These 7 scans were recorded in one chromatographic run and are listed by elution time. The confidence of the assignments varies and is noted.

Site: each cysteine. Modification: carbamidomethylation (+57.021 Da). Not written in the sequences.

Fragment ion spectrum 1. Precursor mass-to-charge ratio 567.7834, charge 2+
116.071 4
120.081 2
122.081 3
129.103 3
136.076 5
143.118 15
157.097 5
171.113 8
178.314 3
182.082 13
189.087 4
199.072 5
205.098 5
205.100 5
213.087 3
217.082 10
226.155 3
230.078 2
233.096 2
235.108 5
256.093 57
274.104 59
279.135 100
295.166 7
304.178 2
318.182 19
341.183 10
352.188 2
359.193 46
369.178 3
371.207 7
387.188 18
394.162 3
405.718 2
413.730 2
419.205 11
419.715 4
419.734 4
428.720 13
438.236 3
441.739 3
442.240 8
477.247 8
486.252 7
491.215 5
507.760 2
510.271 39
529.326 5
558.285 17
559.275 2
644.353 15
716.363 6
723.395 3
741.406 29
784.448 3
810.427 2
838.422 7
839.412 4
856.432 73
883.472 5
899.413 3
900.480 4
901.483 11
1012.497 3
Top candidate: DFRPKPDPY
Assignment confidence: 98%
Other possibilities: none close
Monoisotopic mass: 1133.5506 Da
Protein: Bis(monoacylglycero)phosphate synthase CLN5 (CLN5, O75503)
Residues the ladder does not order: F2-R3, P4-K5
Fragment assignments:
y1	182.082
y2	279.135
y3	394.162
y4	491.215
y6	716.363
y8++	510.271
b3	419.205
b5	644.353
b6	741.406
b6++	371.207
b7	856.432
b7++	428.720
b8++	477.247
b6-H2O	723.395
b7-H2O	838.422
b7-NH3	839.412
b7-H2O++	419.715
a2	235.108
p-NH3++	559.275
PD internal	213.087
PK internal	226.155
FR internal	304.178
KPD internal	341.183
PKPD internal	438.236
FRPK internal	529.326
imm. F	120.081
imm. Y	136.076

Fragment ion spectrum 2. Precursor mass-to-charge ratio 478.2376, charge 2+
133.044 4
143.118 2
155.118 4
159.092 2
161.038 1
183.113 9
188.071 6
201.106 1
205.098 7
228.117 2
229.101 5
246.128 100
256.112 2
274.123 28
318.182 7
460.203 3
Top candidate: not identified

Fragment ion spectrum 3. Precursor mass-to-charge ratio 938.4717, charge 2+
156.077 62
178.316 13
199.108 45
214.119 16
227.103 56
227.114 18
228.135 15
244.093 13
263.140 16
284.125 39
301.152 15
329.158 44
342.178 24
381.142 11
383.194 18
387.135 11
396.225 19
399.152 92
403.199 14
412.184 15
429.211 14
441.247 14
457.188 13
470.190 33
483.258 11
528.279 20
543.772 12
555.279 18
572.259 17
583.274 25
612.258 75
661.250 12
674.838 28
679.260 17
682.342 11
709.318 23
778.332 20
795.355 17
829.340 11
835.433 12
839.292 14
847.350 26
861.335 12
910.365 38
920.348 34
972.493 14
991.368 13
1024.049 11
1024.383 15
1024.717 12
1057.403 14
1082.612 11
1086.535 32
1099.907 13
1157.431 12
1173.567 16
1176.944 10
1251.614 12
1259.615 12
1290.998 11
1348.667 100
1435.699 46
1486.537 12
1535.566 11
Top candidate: GGVQVSPPNENVAIHNPF
Assignment confidence: 90%
Other possibilities: none close
Monoisotopic mass: 1874.9275 Da
Residues the ladder does not order: G1-V3, P8-N16, P17-F18
Fragment assignments:
y2	263.140
y11	1251.614
y12	1348.667
y12++	674.838
y13	1435.699
b3	214.119
b4	342.178
b5	441.247
b6	528.279

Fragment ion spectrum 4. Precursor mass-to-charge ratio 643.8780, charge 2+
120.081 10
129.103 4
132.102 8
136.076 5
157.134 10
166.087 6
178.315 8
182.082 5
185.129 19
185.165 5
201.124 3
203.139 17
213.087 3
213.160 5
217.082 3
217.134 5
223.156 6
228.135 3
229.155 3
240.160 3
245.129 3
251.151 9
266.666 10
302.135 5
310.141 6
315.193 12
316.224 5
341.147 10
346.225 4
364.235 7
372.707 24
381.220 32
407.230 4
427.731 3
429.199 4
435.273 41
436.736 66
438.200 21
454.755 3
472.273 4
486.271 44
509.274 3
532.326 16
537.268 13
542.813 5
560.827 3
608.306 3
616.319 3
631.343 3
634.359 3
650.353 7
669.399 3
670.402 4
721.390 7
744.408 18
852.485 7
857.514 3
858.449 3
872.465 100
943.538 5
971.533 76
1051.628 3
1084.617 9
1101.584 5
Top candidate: HIIAPPDQVIAL
Assignment confidence: 99%
Other possibilities: none close
Monoisotopic mass: 1285.7394 Da
Protein: Procollagen C-endopeptidase enhancer 1 (PCOLCE, Q15113)
Residues the ladder does not order: H1-I2
Fragment assignments:
y1	132.102
y2	203.139
y3	316.224
y8	852.485
b2	251.151
b3	364.235
b4	435.273
b5	532.326
b6++	315.193
b7	744.408
b7++	372.707
b8	872.465
b8++	436.736
b9	971.533
b9++	486.271
b10	1084.617
b10++	542.813
y2-H2O	185.129
b3-H2O	346.225
b8-H2O++	427.731
a2	223.156
a9	943.538
VI-CO internal	185.165
PD internal	213.087
VI internal	213.160
QV internal	228.135
PPD internal	310.141
PDQ internal	341.147
PPDQ internal	438.200
PPDQV internal	537.268
PPDQVI internal	650.353

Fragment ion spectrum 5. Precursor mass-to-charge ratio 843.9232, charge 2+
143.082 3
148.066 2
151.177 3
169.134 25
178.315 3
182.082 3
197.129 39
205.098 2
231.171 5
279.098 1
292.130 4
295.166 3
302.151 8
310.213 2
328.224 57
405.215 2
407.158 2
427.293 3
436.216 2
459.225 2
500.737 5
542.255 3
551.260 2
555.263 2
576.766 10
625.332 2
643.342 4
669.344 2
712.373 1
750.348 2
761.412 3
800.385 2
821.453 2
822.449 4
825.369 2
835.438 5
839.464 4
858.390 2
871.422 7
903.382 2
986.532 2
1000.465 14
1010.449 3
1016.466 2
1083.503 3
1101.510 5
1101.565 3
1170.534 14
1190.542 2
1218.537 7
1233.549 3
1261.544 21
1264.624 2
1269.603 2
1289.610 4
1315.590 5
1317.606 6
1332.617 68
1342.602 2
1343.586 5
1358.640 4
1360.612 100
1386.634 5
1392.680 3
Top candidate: ESIKANPVFDYQLY
Assignment confidence: 90%
Other possibilities: none close
Monoisotopic mass: 1685.8301 Da
Protein: Bifunctional epoxide hydrolase 2 (EPHX2, P34913)
Residues the ladder does not order: E1-N6, P7-V8
Fragment assignments:
y1	182.082
y2	295.166
b6	643.342
b8	839.464
b9	986.532
b10	1101.565
b11	1264.624
b12	1392.680
y3-H2O	405.215
b6-H2O	625.332
b8-H2O	821.453

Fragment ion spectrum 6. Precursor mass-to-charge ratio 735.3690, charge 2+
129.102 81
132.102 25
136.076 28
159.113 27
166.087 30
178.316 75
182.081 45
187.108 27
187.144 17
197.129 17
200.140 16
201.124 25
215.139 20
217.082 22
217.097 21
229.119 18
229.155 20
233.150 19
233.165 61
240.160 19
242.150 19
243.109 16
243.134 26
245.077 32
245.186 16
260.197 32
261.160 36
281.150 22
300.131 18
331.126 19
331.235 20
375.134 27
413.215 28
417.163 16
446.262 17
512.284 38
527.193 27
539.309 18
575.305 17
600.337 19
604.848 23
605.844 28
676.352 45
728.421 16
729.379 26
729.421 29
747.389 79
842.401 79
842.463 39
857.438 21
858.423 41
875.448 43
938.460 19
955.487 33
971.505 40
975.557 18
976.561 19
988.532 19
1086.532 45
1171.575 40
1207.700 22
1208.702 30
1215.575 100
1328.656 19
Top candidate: NQGLVSQDLFSVY
Assignment confidence: 99%
Other possibilities: none close
Monoisotopic mass: 1468.7198 Da
Residues the ladder does not order: N1-Q2, S6-D8, F10-S11
Fragment assignments:
y1	182.081
y2	281.150
b2	243.109
b3	300.131
b4	413.215
b5	512.284
b8	842.401
b9	955.487
b9-NH3	938.460
b11-H2O	1171.575
imm. Y	136.076

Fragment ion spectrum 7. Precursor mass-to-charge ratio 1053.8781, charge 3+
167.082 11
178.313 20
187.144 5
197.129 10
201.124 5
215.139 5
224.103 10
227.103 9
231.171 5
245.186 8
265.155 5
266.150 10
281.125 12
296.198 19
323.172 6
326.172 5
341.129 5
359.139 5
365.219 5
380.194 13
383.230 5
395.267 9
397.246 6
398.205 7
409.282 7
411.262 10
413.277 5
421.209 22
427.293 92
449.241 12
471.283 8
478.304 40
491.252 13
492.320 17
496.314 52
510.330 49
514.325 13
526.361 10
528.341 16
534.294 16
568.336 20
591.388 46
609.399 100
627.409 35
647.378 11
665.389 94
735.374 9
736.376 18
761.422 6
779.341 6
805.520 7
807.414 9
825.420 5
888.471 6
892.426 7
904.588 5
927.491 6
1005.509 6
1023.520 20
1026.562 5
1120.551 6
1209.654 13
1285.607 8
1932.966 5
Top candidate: no reliable match

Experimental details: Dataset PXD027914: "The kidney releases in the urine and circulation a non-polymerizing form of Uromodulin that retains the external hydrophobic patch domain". Sample: Homo sapiens. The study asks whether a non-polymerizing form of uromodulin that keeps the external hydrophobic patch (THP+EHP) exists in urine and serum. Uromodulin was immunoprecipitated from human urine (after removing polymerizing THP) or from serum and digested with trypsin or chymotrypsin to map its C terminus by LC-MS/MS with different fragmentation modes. Enzyme: chymotrypsin. Fragmentation mode: HCD.